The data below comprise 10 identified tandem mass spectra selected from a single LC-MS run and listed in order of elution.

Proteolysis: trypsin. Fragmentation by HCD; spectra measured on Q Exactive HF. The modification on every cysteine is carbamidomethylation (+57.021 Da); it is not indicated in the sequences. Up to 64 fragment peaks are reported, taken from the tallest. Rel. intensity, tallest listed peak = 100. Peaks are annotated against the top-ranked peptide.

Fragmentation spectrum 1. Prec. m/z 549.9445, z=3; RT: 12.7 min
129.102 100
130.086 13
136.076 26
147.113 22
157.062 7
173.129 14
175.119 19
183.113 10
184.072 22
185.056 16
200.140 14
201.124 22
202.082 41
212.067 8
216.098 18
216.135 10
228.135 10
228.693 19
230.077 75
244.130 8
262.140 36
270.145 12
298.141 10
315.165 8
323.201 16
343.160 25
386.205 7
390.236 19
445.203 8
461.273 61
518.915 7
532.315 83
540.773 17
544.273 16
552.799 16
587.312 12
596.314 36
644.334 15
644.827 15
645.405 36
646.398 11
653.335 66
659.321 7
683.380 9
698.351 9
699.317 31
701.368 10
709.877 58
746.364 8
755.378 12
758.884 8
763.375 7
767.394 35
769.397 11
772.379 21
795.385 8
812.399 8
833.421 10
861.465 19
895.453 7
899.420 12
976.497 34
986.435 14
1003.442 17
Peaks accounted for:
- 129.102: y1-H2O+
- 130.086: y1-NH3+
- 147.113: y1+
- 200.140: int AK
- 202.082: a2+
- 212.067: b2-H2O+
- 216.135: int SK
- 228.135: int LN
- 230.077: b2+
- 244.130: y2-H2O+
- 262.140: y2+
- 315.165: a3+
- 323.201: y6++
- 343.160: b3+
- 386.205: int AAKD
- 390.236: y3+
- 445.203: int NSKD
- 461.273: y4+
- 532.315: y5+
- 544.273: prec-NH3+++
- 552.799: y10++
- 587.312: y11-H2O++
- 596.314: y11++
- 644.334: y12-H2O++
- 644.827: y12-NH3++
- 653.335: y12++
- 701.368: y13-NH3++
- 709.877: y13++
- 758.884: y14-NH3++
- 767.394: y14++
- 861.465: y8+
- 976.497: y9+
- 1003.442: b9+
Ranking:
1. NDLNSKDSELAAKDK	0.99

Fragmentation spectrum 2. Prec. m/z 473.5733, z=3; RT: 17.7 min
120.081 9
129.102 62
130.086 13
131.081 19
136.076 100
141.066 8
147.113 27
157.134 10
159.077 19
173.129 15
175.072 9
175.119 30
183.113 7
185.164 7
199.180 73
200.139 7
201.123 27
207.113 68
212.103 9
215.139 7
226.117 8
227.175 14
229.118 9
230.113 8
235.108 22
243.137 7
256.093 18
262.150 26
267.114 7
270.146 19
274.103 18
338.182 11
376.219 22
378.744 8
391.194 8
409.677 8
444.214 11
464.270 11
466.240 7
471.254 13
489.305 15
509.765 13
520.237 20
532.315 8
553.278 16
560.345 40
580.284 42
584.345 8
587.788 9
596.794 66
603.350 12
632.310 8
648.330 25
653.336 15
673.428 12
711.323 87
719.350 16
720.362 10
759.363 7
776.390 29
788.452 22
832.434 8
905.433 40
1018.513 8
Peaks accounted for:
- 175.119: y1+
- 226.117: b2-NH3+
- 262.150: y2+
- 409.677: y7-NH3++
- 471.254: b4+
- 580.284: y10-NH3++
- 584.345: b5+
Ranking:
1. NKDILPNTNM(+15.99)SR	0.90

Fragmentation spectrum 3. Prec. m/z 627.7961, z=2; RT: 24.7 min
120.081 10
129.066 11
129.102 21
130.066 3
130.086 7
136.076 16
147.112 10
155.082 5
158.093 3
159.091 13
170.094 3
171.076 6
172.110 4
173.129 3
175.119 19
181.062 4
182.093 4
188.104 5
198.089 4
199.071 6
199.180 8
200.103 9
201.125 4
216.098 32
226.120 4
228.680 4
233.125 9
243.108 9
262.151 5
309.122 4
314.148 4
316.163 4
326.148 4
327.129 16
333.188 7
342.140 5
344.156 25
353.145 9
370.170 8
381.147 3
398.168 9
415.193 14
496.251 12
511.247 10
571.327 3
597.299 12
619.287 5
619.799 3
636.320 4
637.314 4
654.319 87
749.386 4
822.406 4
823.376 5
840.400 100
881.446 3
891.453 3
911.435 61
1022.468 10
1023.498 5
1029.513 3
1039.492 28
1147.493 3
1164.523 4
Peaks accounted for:
- 136.076: imm(Y)
- 158.093: y1-NH3+
- 159.091: imm(W)
- 172.110: int QA-CO
- 175.119: y1+
- 188.104: a2+
- 198.089: b2-H2O+
- 199.071: b2-NH3+
- 200.103: int QA
- 216.098: b2+
- 243.108: int NQ
- 262.151: y2+
- 314.148: int NQA
- 316.163: a3+
- 326.148: b3-H2O+
- 327.129: b3-NH3+
- 333.188: y3+
- 344.156: b3+
- 398.168: b4-NH3+
- 415.193: b4+
- 496.251: y4+
- 511.247: y9-H2O++
- 597.299: y5+
- 619.287: prec-NH3++
- 654.319: y6+
- 823.376: y7-NH3+
- 840.400: y7+
- 911.435: y8+
- 1022.468: y9-NH3+
- 1039.492: y9+
Ranking:
1. TNQAWGTYASR	0.99

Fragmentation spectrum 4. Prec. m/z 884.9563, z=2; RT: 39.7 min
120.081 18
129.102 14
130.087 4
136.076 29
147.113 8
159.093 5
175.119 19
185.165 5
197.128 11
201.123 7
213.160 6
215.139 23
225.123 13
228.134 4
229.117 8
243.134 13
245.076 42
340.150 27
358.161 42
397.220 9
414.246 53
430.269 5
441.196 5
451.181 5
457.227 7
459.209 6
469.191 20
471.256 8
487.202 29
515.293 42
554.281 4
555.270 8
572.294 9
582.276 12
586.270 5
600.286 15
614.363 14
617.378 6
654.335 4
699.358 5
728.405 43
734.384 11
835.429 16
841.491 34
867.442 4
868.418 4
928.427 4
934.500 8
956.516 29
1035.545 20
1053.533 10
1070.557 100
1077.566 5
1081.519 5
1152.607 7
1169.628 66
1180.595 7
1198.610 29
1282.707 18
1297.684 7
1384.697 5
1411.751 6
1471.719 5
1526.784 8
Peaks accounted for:
- 175.119: y1+
- 185.165: int LV-CO
- 201.123: int VT
- 213.160: int LV
- 215.139: a2+
- 225.123: b2-H2O+
- 228.134: int IN
- 229.117: int LD
- 243.134: b2+
- 245.076: int DE
- 340.150: b3-H2O+
- 358.161: b3+
- 397.220: y4-NH3+
- 414.246: y4+
- 457.227: int DELV
- 459.209: a4+
- 469.191: b4-H2O+
- 487.202: b4+
- 515.293: y5+
- 572.294: a5+
- 582.276: b5-H2O+
- 600.286: b5+
- 614.363: y6+
- 699.358: b6+
- 728.405: y7+
- 841.491: y8+
- 928.427: b8+
- 956.516: y9+
- 1053.533: y10-NH3+
- 1070.557: y10+
- 1152.607: y11-NH3+
- 1169.628: y11+
- 1282.707: y12+
- 1411.751: y13+
- 1526.784: y14+
Ranking:
1. ELDELVNDINVTPAAR	0.99

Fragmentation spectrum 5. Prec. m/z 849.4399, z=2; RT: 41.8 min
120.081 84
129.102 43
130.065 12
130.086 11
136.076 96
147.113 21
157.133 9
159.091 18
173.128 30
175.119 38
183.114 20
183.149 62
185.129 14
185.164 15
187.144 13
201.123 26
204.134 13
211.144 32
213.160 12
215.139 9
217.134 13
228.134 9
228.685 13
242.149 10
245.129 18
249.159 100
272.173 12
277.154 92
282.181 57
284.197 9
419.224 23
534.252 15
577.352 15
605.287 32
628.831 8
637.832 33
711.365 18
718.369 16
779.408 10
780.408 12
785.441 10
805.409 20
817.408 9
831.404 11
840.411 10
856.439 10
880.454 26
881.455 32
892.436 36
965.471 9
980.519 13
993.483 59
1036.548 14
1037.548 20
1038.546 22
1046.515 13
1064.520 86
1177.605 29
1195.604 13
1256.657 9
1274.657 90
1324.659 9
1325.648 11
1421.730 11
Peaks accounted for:
- 120.081: imm(F)
- 129.102: y1-H2O+
- 130.086: y1-NH3+
- 136.076: imm(Y)
- 147.113: y1+
- 157.133: int IA-CO
- 173.128: int SI-CO
- 183.114: int SI-H2O
- 183.149: int PI-CO
- 185.129: int IA
- 201.123: int SI
- 204.134: y2+
- 211.144: int PI
- 217.134: int FP-CO
- 245.129: int FP
- 249.159: a2+
- 277.154: b2+
- 282.181: int PIA
- 419.224: y4+
- 534.252: y5+
- 605.287: y6+
- 628.831: y13-H2O++
- 637.832: y13++
- 711.365: y14++
- 718.369: y7+
- 805.409: y8+
- 892.436: y9+
- 993.483: y10+
- 1046.515: y11-H2O+
- 1064.520: y11+
- 1177.605: y12+
- 1256.657: y13-H2O+
- 1274.657: y13+
- 1421.730: y14+
Ranking:
1. YLFPIATSSIADSQGK	0.99

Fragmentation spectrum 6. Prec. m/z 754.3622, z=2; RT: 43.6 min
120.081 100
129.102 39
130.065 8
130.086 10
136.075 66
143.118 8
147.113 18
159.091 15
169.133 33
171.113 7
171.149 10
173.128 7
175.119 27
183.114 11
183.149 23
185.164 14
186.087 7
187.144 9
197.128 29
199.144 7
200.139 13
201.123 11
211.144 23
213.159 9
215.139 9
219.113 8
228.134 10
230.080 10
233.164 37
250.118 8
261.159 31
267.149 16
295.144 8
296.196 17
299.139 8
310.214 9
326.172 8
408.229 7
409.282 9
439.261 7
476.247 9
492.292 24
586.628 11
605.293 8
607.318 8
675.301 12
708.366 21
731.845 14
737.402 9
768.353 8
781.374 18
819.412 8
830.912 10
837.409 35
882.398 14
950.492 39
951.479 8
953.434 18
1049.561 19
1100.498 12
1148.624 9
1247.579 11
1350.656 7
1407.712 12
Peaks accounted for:
- 120.081: imm(F)
- 129.102: y1-H2O+
- 130.086: y1-NH3+
- 136.075: imm(Y)
- 147.113: y1+
- 233.164: a2+
- 261.159: b2+
- 408.229: b3+
- 476.247: y4+
- 605.293: y5+
- 768.353: y6+
- 882.398: y7+
- 953.434: y8+
- 1100.498: y9+
- 1247.579: b10+
Ranking:
1. LFFFANYENTNK	0.99

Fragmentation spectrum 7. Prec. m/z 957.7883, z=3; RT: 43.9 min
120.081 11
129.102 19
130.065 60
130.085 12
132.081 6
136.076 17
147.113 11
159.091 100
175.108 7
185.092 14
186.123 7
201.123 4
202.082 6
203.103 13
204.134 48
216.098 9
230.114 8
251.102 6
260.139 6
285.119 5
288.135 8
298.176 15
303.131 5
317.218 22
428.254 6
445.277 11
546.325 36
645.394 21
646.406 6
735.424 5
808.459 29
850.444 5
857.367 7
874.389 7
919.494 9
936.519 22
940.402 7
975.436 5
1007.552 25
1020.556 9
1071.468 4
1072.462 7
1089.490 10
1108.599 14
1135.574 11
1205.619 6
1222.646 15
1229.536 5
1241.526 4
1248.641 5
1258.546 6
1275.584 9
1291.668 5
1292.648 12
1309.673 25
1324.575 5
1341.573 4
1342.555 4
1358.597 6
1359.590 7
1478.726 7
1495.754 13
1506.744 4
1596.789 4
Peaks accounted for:
- 129.102: y1-H2O+
- 130.085: y1-NH3+
- 136.076: imm(Y)
- 147.113: y1+
- 159.091: imm(W)
- 175.108: a2+
- 185.092: b2-H2O+
- 186.123: y2-H2O+
- 201.123: int LS
- 202.082: int SN
- 203.103: b2+
- 204.134: y2+
- 216.098: int TN
- 230.114: int TQ
- 260.139: int WT-CO
- 285.119: int SNT-H2O
- 288.135: int WT
- 298.176: b3-H2O+
- 303.131: int SNT
- 317.218: y3+
- 428.254: y4-NH3+
- 445.277: y4+
- 546.325: y5+
- 645.394: y6+
- 808.459: y7+
- 857.367: b8-NH3+
- 874.389: b8+
- 919.494: y8-NH3+
- 936.519: y8+
- 975.436: b9+
- 1007.552: y9+
- 1071.468: b10-H2O+
- 1072.462: b10-NH3+
- 1089.490: b10+
- 1108.599: y10+
- 1205.619: y11-NH3+
- 1222.646: y11+
- 1291.668: y12-H2O+
- 1292.648: y12-NH3+
- 1309.673: y12+
- 1358.597: b12-H2O+
- 1359.590: b12-NH3+
- 1478.726: y13-NH3+
- 1495.754: y13+
- 1596.789: y14+
Ranking:
1. TTLSNNNETNWTWSNTAQYVTQIGK	0.99

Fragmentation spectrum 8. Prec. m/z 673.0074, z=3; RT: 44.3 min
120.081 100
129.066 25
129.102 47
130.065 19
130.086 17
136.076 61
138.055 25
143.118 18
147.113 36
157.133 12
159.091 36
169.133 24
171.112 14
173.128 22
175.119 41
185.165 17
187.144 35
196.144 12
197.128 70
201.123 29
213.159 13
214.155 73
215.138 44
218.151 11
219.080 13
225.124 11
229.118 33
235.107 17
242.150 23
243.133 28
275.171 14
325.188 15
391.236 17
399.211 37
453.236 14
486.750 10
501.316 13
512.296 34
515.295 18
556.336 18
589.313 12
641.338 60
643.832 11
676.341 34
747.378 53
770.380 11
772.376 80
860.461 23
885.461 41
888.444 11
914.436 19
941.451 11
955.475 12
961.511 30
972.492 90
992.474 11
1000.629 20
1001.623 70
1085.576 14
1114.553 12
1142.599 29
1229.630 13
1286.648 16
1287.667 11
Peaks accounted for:
- 120.081: imm(F)
- 143.118: int GL-CO
- 171.112: int GL
- 173.128: int LS-CO
- 175.119: y1+
- 201.123: int LS
- 214.155: a2+
- 215.138: int EI-CO
- 225.124: b2-NH3+
- 229.118: int LD
- 242.150: b2+
- 243.133: int EI
- 399.211: y3+
- 453.236: b4-NH3+
- 486.750: y8++
- 512.296: y4+
- 641.338: y5+
- 643.832: y12++
- 770.380: b7-H2O+
- 772.376: y6+
- 885.461: y7+
- 888.444: y16++
- 914.436: b9-H2O+
- 955.475: y8-NH3+
- 972.492: y8+
- 1085.576: y9+
- 1114.553: b11-H2O+
- 1142.599: y10+
- 1229.630: y11+
- 1286.648: y12+
Ranking:
1. QILDFNGSGLSLMEISHR	0.99

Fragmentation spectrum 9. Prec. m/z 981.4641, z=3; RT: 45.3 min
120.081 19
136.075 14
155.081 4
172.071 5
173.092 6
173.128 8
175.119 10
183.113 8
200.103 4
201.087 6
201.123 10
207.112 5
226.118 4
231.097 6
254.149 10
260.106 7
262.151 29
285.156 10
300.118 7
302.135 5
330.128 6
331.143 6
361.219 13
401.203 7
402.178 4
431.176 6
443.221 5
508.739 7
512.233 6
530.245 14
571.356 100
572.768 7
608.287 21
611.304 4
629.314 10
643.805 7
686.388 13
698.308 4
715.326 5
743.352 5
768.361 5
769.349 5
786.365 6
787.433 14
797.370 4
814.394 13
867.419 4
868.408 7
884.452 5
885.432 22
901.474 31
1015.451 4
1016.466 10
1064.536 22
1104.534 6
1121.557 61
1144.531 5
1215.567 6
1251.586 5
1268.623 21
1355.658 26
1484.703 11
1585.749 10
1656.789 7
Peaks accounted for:
- 120.081: imm(F)
- 136.075: imm(Y)
- 155.081: int TA-H2O
- 173.092: int TA
- 173.128: a2+
- 175.119: y1+
- 183.113: b2-H2O+
- 200.103: int QA
- 201.087: int AE
- 201.123: b2+
- 231.097: int TE
- 254.149: b3-H2O+
- 260.106: int MQ
- 262.151: y2+
- 285.156: int VNA
- 302.135: int TAE
- 330.128: int AEE
- 331.143: int AMQ
- 361.219: y3+
- 401.203: b4+
- 402.178: int AAMQ
- 431.176: int TAEE
- 512.233: b5-H2O+
- 530.245: b5+
- 571.356: y5+
- 611.304: b6-H2O+
- 629.314: b6+
- 686.388: y6+
- 743.352: b7+
- 787.433: y7+
- 797.370: b8-NH3+
- 814.394: b8+
- 867.419: b9-H2O+
- 868.408: b9-NH3+
- 884.452: y8-NH3+
- 885.432: b9+
- 901.474: y8+
- 1016.466: b10+
- 1064.536: y9+
- 1104.534: y10-NH3+
- 1121.557: y10+
- 1144.531: b11+
- 1215.567: b12+
- 1268.623: y11+
- 1355.658: y12+
- 1484.703: y13+
- 1585.749: y14+
- 1656.789: y15+
Ranking:
1. VTAEEVNAAMQAAATESFGYNTDPIVSR	0.99

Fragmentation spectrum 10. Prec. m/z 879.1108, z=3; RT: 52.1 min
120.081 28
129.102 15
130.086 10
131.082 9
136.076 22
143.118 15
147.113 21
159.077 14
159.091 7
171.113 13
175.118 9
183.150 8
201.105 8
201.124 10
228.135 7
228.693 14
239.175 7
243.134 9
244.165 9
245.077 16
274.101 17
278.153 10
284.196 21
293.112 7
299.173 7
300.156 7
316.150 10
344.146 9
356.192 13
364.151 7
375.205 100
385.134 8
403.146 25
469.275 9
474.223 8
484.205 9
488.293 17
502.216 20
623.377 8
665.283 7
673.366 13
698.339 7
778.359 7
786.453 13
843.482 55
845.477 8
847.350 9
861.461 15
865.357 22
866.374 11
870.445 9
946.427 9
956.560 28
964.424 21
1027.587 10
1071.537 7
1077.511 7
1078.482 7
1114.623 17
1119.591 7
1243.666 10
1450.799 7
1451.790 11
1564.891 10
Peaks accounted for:
- 129.102: y1-H2O+
- 130.086: y1-NH3+
- 131.082: a2+
- 136.076: imm(Y)
- 143.118: int AV-CO
- 147.113: y1+
- 159.077: b2+
- 171.113: int AV
- 201.124: int IS
- 228.135: int LN
- 243.134: int LE
- 245.077: int DE
- 274.101: b3+
- 278.153: y2+
- 284.196: int AVI
- 293.112: int YE
- 299.173: int LNA
- 300.156: int EAV
- 316.150: int ISD
- 344.146: int DEV
- 356.192: int GLNA
- 364.151: int YEA
- 375.205: y3+
- 385.134: b4-H2O+
- 403.146: b4+
- 484.205: b5-H2O+
- 488.293: y4+
- 502.216: b5+
- 665.283: b6+
- 673.366: y6+
- 786.453: y7+
- 843.482: y8+
- 847.350: b8-H2O+
- 865.357: b8+
- 956.560: y9+
- 964.424: b9+
- 1027.587: y10+
- 1077.511: b10+
- 1114.623: y11+
- 1243.666: y12+
Ranking:
1. SADEVYEAVISDLESAIGLNALPMK	0.99